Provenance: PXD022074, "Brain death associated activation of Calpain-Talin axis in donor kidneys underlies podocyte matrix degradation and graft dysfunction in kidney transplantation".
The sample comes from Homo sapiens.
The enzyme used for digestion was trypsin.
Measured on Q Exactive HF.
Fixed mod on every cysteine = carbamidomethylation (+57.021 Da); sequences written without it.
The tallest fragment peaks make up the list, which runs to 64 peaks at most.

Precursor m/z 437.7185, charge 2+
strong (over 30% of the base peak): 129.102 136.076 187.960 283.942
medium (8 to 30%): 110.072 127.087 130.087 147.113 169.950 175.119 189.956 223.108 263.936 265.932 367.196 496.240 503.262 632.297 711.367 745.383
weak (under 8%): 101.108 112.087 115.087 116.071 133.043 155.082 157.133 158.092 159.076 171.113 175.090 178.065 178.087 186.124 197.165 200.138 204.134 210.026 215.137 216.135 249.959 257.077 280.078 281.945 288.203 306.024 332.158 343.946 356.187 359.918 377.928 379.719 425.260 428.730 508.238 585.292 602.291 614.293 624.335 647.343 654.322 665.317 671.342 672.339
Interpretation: YSKEYGK
Assignment confidence: confident, 99%
Calculated monoisotopic mass: 873.4232 Da
Share of listed intensity explained: 40%
Backbone bonds with an ion: 6 of 6
Species: Homo sapiens
Observed mass: 873.422 Da
Marked peaks: 101.108 immonium K, 129.102 y(1)-H2O, 130.087 y(1)-NH3, 136.076 immonium Y, 147.113 y(1), 186.124 y(2)-H2O, 204.134 y(2), 223.108 a(2), 356.187 y(6) 2+, 367.196 y(3), 496.240 y(4), 508.238 b(4), 624.335 y(5), 711.367 y(6)